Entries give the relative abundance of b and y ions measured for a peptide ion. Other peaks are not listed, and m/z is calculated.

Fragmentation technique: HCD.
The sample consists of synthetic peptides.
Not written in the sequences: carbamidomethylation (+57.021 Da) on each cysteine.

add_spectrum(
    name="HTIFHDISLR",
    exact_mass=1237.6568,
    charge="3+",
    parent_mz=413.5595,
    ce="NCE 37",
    peak_list=[
    (175.119,100,"y1"),
    (239.114,56,"b2"),
    (288.203,13,"y2"),
    (318.666,8,"b5++"),
    (352.198,24,"b3"),
    (370.706,29,"y6++"),
    (375.235,47,"y3"),
    (376.180,13,"b6++"),
    (444.240,4,"y7++"),
    (488.319,84,"y4"),
    (499.266,31,"b4"),
    (603.346,97,"y5"),
    (740.405,26,"y6"),
    (887.473,18,"y7")
]
)

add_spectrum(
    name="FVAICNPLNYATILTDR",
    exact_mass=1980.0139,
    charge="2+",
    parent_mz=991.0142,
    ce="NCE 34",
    peak_list=[
    (175.119,37,"y1"),
    (247.144,84,"b2"),
    (290.146,8,"y2"),
    (318.181,100,"b3"),
    (391.194,18,"y3"),
    (431.265,9,"b4"),
    (504.278,35,"y4"),
    (591.296,2,"b5"),
    (617.362,13,"y5"),
    (638.848,6,"y11++"),
    (705.339,3,"b6"),
    (718.409,15,"y6"),
    (789.446,28,"y7"),
    (952.510,26,"y8"),
    (1029.519,2,"b9"),
    (1066.553,26,"y9"),
    (1179.637,11,"y10"),
    (1276.690,89,"y11"),
    (1390.733,33,"y12"),
    (1550.763,36,"y13"),
    (1663.847,6,"y14"),
    (1734.884,5,"y15")
]
)

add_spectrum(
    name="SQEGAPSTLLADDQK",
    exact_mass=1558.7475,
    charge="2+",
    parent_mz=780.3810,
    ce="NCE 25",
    peak_list=[
    (147.113,2,"y1"),
    (216.098,27,"b2"),
    (275.171,3,"y2"),
    (345.140,12,"b3"),
    (390.198,3,"y3"),
    (402.162,3,"b4"),
    (473.199,23,"b5"),
    (505.225,5,"y4"),
    (544.285,7,"y10++"),
    (570.252,1,"b6"),
    (576.262,9,"y5"),
    (672.836,4,"y13++"),
    (689.346,8,"y6"),
    (802.430,3,"y7"),
    (871.416,2,"b9"),
    (903.478,2,"y8"),
    (984.500,2,"b10"),
    (990.510,2,"y9"),
    (1055.537,1,"b11"),
    (1087.563,100,"y10"),
    (1158.600,5,"y11"),
    (1215.622,22,"y12"),
    (1285.591,1,"b13"),
    (1344.664,20,"y13")
]
)

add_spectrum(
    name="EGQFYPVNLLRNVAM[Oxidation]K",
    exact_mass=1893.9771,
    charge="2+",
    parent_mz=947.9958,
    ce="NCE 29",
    peak_list=[
    (147.113,4,"y1"),
    (294.148,15,"y2"),
    (315.130,38,"b3"),
    (365.185,12,"y3"),
    (462.198,23,"b4"),
    (464.254,3,"y4"),
    (578.297,4,"y5"),
    (625.262,18,"b5"),
    (635.869,22,"y11++"),
    (717.400,18,"y12++"),
    (722.314,2,"b6"),
    (734.398,7,"y6"),
    (765.907,3,"b13++"),
    (790.935,9,"y13++"),
    (821.383,2,"b7"),
    (847.482,7,"y7"),
    (854.964,5,"y14++"),
    (883.475,7,"y15++"),
    (935.426,2,"b8"),
    (960.566,5,"y8"),
    (1074.609,9,"y9"),
    (1173.677,3,"y10"),
    (1270.730,100,"y11"),
    (1317.695,2,"b11"),
    (1433.793,14,"y12"),
    (1530.806,8,"b13"),
    (1580.862,6,"y13"),
    (1601.844,11,"b14")
]
)

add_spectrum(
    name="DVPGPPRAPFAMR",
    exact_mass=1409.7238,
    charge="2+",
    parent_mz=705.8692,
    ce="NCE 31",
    peak_list=[
    (175.119,8,"y1"),
    (215.103,1,"b2"),
    (521.784,2,"y9++"),
    (550.295,1,"y10++"),
    (598.821,22,"y11++"),
    (621.318,1,"y5"),
    (648.356,100,"y12++"),
    (692.355,1,"y6"),
    (790.421,1,"b8"),
    (1034.542,1,"b10"),
    (1105.579,1,"b11"),
    (1236.619,3,"b12")
]
)

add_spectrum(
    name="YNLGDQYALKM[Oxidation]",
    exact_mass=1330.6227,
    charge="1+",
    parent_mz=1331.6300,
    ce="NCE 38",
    peak_list=[
    (166.053,11,"y1"),
    (278.114,100,"b2"),
    (294.148,40,"y2"),
    (391.198,20,"b3"),
    (407.232,10,"y3"),
    (448.219,4,"b4"),
    (478.269,5,"y4"),
    (563.246,14,"b5"),
    (641.333,4,"y5"),
    (691.305,9,"b6"),
    (854.368,7,"b7"),
    (925.405,3,"b8")
]
)

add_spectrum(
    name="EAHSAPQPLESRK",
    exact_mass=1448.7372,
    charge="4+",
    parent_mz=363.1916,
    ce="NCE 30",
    peak_list=[
    (147.113,20,"y1"),
    (195.627,8,"y3++"),
    (243.813,7,"y6+++"),
    (316.690,13,"y5++"),
    (318.850,6,"y8+++"),
    (338.146,13,"b3"),
    (361.167,5,"b7++"),
    (365.216,100,"y6++"),
    (390.246,43,"y3"),
    (466.235,5,"b9++"),
    (496.215,24,"b5"),
    (519.289,94,"y4"),
    (593.268,10,"b6"),
    (632.373,81,"y5"),
    (729.425,17,"y6")
]
)

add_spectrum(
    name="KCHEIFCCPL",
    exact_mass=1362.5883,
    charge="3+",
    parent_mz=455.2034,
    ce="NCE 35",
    peak_list=[
    (132.102,19,"y1"),
    (229.155,100,"y2"),
    (278.121,6,"b4++"),
    (289.133,2,"b2"),
    (334.663,18,"b5++"),
    (389.185,2,"y3"),
    (408.197,40,"b6++"),
    (426.192,7,"b3"),
    (488.212,55,"b7++"),
    (555.234,21,"b4"),
    (568.228,14,"b8++"),
    (668.318,30,"b5"),
    (815.387,24,"b6"),
    (975.418,11,"b7")
]
)

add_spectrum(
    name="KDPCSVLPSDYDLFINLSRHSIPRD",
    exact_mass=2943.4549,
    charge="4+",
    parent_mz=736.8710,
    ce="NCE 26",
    peak_list=[
    (134.045,7,"y1"),
    (244.129,17,"b2"),
    (290.146,8,"y2"),
    (344.160,7,"b6++"),
    (540.799,5,"y9++"),
    (588.245,10,"b5"),
    (597.821,13,"y10++"),
    (654.363,30,"y11++"),
    (687.313,54,"b6"),
    (689.303,7,"b12++"),
    (715.696,100,"y18+++"),
    (727.897,96,"y12++"),
    (753.390,18,"y19+++"),
    (784.439,27,"y13++"),
    (800.397,57,"b7"),
    (841.952,32,"y14++"),
    (901.118,12,"y23+++"),
    (923.484,17,"y15++"),
    (980.997,15,"y16++"),
    (1024.513,21,"y17++"),
    (1073.040,78,"y18++")
]
)

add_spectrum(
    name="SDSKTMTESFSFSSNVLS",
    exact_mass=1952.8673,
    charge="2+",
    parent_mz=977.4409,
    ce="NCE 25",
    peak_list=[
    (219.134,24,"y2"),
    (650.281,12,"b6"),
    (751.329,13,"b7"),
    (818.843,17,"b15++"),
    (868.378,100,"b16++"),
    (880.372,23,"b8"),
    (924.920,15,"b17++"),
    (967.404,13,"b9"),
    (1074.510,12,"y10"),
    (1114.472,31,"b10"),
    (1201.504,12,"b11"),
    (1348.573,16,"b12"),
    (1636.680,16,"b15"),
    (1735.748,11,"b16")
]
)